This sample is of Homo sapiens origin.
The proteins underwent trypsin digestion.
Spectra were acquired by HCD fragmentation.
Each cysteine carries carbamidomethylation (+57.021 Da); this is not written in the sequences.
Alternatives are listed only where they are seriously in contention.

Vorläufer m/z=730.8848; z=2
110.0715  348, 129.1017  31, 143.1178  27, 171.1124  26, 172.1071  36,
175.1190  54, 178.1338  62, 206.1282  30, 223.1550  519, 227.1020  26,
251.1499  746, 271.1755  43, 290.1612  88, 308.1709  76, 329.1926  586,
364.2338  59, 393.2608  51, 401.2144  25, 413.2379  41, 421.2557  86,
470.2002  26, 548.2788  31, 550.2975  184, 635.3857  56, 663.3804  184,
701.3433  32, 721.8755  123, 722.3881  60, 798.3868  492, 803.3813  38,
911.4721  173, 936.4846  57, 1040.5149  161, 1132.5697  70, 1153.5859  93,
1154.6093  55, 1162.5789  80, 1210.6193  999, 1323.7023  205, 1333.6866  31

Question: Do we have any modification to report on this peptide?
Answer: Modifications to report: none.

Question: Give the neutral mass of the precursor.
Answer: That works out to 1459.755 Da: (m/z − 1.00728) × 2.

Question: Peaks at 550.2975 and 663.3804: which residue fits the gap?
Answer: The gap is 113.0829, which matches leucine or isoleucine (L/I), residue mass 113.0841.

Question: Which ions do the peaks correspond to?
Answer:
- 175.1190: y1
- 329.1926: y3
- 798.3868: y7
- 911.4721: y8
- 1040.5149: y9
- 1210.6193: y11
- 1323.7023: y12
- 251.1499: b2
- 308.1709: b3
- 421.2557: b4
- 550.2975: b5
- 663.3804: b6
- 1132.5697: b10
- 290.1612: b3-H2O
- 223.1550: a2
- 393.2608: a4
- 635.3857: a6
- 721.8755: precursor-H2O(2+)
- 143.1178: int. LG-CO
- 171.1124: int. LG
- 413.2379: int. LGLE
- 470.2002: int. PAWD
- 110.0715: H immonium

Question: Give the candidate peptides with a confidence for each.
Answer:
1. HLGLEIPAWDGPR - 99%

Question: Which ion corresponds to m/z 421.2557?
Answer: Ion: b4. m/z: 421.2557. Corresponds to the first 4 residues (HLGL), charge 1+.